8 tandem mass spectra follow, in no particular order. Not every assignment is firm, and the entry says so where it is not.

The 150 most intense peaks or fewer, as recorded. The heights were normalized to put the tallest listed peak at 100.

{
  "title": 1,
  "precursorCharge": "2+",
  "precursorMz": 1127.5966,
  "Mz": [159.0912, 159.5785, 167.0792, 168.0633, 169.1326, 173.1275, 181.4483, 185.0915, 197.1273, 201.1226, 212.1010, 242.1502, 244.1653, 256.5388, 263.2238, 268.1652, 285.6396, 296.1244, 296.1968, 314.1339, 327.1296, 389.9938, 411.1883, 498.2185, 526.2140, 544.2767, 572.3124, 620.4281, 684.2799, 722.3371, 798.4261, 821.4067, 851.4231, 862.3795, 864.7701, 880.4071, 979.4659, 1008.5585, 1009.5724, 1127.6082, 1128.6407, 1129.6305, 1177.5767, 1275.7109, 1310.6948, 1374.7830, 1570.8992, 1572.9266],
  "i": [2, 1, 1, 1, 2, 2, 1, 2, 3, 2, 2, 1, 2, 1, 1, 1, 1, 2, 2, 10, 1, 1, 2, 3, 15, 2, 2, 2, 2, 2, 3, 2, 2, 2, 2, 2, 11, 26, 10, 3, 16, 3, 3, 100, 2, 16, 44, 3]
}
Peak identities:
* 798.4261 = y8
* 1008.5585 = y10 +PI
* 1275.7109 = y13 +PAV
* 1374.7830 = y14 +V
* 1570.8992 = y16 +PV
* 684.2799 = b7
* 880.4071 = b9 +PV
* 979.4659 = b10 +V
* 862.3795 = b9-H2O
* 167.0792 = int. PS-H2O
* 169.1326 = int. PV-CO
* 185.0915 = int. PS
* 197.1273 = int. PV
* 268.1652 = int. VPA
* 296.1244 = int. PTD-H2O
* 296.1968 = int. PVV
* 314.1339 = int. PTD
* 411.1883 = int. PTDP
* 498.2185 = int. PSPTD
Interpretation: AS[Formyl]PSPTDPVVPAVPIGPPPAGFR
Match probability: 15%
Alternatives: ASPS[Formyl]PTDPVVPAVPIGPPPAGFR, 15%; ASPSPT[Formyl]DPVVPAVPIGPPPAGFR, 5%; [Formyl]-ASPSPTDPVVPAVPIGPPPAGFR, 5%
These differ only in where the modification sits.

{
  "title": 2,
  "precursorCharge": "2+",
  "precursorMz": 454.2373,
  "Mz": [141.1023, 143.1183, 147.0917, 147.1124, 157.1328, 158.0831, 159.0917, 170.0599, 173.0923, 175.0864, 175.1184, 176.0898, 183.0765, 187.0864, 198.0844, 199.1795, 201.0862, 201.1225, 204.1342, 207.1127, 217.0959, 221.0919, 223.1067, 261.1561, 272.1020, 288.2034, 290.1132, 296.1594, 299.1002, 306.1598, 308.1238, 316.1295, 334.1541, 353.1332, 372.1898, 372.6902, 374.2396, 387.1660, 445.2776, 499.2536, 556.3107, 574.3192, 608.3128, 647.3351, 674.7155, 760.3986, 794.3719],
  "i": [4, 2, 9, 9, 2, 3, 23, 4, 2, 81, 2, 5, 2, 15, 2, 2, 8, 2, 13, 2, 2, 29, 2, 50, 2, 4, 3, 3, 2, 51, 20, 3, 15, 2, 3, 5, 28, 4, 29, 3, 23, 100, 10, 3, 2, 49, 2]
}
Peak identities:
* 147.1124 = y1 +K
* 204.1342 = y2 +G
* 261.1561 = y3 +G
* 374.2396 = y4 +L
* 445.2776 = y5 +A
* 574.3192 = y6 +E
* 760.3986 = y7 +W
* 334.1541 = b2 +FW
* 556.3107 = y6-H2O
* 372.1898 = y7-NH3++
* 306.1598 = a2
* 173.0923 = int. EA-CO
* 183.0765 = int. EA-H2O
* 201.0862 = int. EA
* 316.1295 = int. WE
* 387.1660 = int. WEA
* 159.0917 = imm. W
Interpretation: FWEALGGK
Match probability: 99%
Alternatives: none found

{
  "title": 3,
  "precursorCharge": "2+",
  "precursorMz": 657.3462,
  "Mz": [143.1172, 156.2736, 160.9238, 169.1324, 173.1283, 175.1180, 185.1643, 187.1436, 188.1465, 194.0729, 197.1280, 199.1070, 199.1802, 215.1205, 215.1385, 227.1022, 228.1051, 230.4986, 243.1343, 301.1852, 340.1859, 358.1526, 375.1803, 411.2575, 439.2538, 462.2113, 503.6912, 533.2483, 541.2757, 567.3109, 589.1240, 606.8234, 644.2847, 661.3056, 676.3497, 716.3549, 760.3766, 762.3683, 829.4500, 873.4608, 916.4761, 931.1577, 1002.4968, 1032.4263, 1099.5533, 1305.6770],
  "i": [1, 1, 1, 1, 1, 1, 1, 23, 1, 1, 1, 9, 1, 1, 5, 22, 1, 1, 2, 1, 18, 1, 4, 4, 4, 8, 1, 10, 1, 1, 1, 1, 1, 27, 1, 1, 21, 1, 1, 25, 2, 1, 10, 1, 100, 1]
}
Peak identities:
* 175.1180 = y1 +R
* 375.1803 = y3 +PC
* 462.2113 = y4 +S
* 533.2483 = y5 +A
* 661.3056 = y6 +Q
* 760.3766 = y7 +V
* 873.4608 = y8 +L
* 1002.4968 = y9 +E
* 1099.5533 = y10 +P
* 606.8234 = y11++ +I
* 215.1385 = b2 +TI
* 358.1526 = y3-NH3
* 644.2847 = y6-NH3
* 541.2757 = y10-H2O++
* 197.1280 = b2-H2O
* 187.1436 = a2
* 199.1070 = int. PE-CO
* 227.1022 = int. PE
* 243.1343 = int. EL
* 340.1859 = int. IPE
* 439.2538 = int. PELV
* 567.3109 = int. PELVQ
* 188.1465 = a2 13C
* 228.1051 = int. PE 13C
Interpretation: TIPELVQASPCR
Match probability: 99%
Alternatives: none found

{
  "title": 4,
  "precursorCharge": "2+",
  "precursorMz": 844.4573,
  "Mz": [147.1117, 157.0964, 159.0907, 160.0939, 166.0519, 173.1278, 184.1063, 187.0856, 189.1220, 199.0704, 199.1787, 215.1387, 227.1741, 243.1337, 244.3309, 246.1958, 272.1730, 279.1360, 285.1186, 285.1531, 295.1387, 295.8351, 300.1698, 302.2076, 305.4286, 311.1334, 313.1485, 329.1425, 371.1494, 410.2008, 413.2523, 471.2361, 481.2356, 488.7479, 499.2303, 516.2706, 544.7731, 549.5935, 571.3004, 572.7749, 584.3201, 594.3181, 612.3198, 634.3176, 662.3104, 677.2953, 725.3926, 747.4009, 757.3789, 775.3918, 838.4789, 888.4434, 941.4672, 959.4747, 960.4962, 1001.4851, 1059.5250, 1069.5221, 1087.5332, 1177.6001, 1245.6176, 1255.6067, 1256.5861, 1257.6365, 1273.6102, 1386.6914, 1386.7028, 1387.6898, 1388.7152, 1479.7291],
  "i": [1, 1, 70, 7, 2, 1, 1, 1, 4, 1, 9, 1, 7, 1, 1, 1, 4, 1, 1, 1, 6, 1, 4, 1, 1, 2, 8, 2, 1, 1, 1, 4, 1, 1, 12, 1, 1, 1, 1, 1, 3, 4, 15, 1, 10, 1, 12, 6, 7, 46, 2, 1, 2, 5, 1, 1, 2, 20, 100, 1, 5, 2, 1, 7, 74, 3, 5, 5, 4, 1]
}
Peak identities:
* 189.1220 = y2 +IG
* 302.2076 = y3 +L
* 662.3104 = b7
* 775.3918 = b8 +L
* 959.4747 = b10 +PS
* 1087.5332 = b11 +Q
* 1273.6102 = b12 +W
* 1386.7028 = b13 +L
* 757.3789 = b8-H2O
* 941.4672 = b10-H2O
* 1069.5221 = b11-H2O
* 1255.6067 = b12-H2O
* 1256.5861 = b12-NH3
* 634.3176 = a7
* 747.4009 = a8
* 1245.6176 = a12
* 199.1787 = int. LL-CO
* 227.1741 = int. LL
* 272.1730 = int. WL-CO
* 295.1387 = int. PSQ-H2O
* 300.1698 = int. WL
* 313.1485 = int. PSQ
* 329.1425 = int. PSGS
* 413.2523 = int. WLL
* 725.3926 = int. PSQWLL
* 159.0907 = imm. W
* 160.0939 = imm. W 13C
Interpretation: YPSGSVALPSQWLLIG
Match probability: 85%
Alternatives: none found

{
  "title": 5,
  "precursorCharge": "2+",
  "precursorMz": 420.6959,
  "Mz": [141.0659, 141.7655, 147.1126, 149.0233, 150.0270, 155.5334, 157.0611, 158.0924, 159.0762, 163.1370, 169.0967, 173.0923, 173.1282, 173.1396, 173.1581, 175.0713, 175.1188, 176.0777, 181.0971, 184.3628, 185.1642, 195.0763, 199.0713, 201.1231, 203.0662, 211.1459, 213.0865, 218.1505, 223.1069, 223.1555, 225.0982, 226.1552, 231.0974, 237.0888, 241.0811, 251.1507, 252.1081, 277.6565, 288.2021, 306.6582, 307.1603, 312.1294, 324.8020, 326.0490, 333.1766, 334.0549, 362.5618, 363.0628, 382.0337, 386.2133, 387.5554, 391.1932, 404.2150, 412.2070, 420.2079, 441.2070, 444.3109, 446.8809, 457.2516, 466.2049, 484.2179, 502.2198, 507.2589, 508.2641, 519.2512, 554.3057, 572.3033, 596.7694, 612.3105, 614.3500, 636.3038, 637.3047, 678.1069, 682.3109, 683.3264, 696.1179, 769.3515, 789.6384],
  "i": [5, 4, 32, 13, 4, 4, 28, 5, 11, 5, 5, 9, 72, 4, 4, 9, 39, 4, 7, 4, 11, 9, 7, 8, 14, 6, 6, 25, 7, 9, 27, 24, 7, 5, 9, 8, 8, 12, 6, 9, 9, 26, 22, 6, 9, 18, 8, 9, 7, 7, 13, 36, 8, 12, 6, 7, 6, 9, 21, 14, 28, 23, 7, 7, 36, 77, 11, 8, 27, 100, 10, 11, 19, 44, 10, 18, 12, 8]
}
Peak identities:
* 175.1188 = y1 +R
* 391.1932 = y3 +SE
* 519.2512 = y4 +Q
* 682.3109 = y5 +Y
* 769.3515 = y6 +S
* 159.0762 = b2 +AS
* 158.0924 = y1-NH3
* 502.2198 = y4-NH3
* 141.0659 = b2-H2O
Interpretation: ASYQSER
Match probability: 98%
Alternatives: none found

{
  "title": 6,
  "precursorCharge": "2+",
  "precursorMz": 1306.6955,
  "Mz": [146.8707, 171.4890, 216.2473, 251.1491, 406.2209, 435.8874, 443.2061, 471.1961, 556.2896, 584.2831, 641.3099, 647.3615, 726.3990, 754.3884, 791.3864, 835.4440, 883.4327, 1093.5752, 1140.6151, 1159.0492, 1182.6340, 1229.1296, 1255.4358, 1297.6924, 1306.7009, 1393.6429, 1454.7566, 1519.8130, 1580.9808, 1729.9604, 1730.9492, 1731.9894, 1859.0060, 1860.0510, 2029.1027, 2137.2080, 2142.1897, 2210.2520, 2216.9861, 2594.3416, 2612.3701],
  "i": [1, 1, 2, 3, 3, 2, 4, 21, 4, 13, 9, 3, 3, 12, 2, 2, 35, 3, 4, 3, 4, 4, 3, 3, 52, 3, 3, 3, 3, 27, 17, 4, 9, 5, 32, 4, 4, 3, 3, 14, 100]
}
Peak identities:
* 406.2209 = y3 +HLH
* 647.3615 = y6 +GLA
* 835.4440 = y8 +TS
* 1519.8130 = y14
* 1729.9604 = y16 +PI
* 1859.0060 = y17 +E
* 2029.1027 = y19 +GL
* 2142.1897 = y20 +L
* 471.1961 = b4
* 584.2831 = b5 +L
* 641.3099 = b6 +G
* 754.3884 = b7 +L
* 883.4327 = b8 +E
* 1093.5752 = b10 +PI
* 251.1491 = y2-H2O
* 443.2061 = a4
* 556.2896 = a5
* 726.3990 = a7
* 1297.6924 = p-H2O++
* 1306.7009 = p++
* 2612.3701 = p
* 1730.9492 = y16 13C
Interpretation: DFAHLGLEPITLLQQTTSGLAHLH
Match probability: 90%
Alternatives: none found

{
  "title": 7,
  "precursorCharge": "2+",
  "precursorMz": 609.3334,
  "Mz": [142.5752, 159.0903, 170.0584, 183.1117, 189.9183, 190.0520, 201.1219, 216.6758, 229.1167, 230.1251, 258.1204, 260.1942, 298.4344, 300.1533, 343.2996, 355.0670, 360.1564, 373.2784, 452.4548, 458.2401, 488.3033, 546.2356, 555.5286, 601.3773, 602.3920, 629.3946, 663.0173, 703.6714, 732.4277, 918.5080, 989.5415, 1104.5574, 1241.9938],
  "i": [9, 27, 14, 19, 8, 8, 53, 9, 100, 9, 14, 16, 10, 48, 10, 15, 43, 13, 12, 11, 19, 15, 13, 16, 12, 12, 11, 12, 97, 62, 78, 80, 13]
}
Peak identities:
* 260.1942 = y2 +LK
* 373.2784 = y3 +I
* 488.3033 = y4 +D
* 732.4277 = y6 +ML
* 918.5080 = y7 +W
* 989.5415 = y8 +A
* 229.1167 = b2 +ID
* 300.1533 = b3 +A
* 201.1219 = a2
* 230.1251 = int. AW-CO
* 258.1204 = int. AW
* 360.1564 = int. MLD
* 546.2356 = int. WMLD
* 159.0903 = imm. W
Interpretation: IDAWMLDILK
Match probability: 99%
Alternatives: none found

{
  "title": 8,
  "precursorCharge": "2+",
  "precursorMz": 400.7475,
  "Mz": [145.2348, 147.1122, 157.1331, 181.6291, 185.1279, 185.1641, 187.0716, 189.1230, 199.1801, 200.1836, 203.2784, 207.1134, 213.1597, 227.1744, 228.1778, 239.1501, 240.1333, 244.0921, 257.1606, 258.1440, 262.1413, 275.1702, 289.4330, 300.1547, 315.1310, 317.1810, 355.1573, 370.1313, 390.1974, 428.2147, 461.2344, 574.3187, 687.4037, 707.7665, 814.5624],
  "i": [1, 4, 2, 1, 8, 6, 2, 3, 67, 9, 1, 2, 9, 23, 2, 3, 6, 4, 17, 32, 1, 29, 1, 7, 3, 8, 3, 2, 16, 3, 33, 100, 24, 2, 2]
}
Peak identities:
* 147.1122 = y1 +K
* 275.1702 = y2 +Q
* 390.1974 = y3 +D
* 461.2344 = y4 +A
* 574.3187 = y5 +L
* 687.4037 = y6 +L
* 227.1744 = b2 +LL
* 257.1606 = y2-H2O
* 258.1440 = y2-NH3
* 199.1801 = a2
* 157.1331 = int. LA-CO
* 185.1279 = int. LA
* 187.0716 = int. AD
* 244.0921 = int. DQ
* 300.1547 = int. LAD
* 315.1310 = int. ADQ
* 428.2147 = int. LADQ
* 200.1836 = a2 13C
* 228.1778 = b2 13C
Interpretation: LLLADQK
Match probability: 99%
Alternatives: none found

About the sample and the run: The specimen is from Homo sapiens. The protease here was trypsin. What were the spectra measured on? Q Exactive. Fragment peaks have been charge-reduced to 1+ wherever their charge could be determined.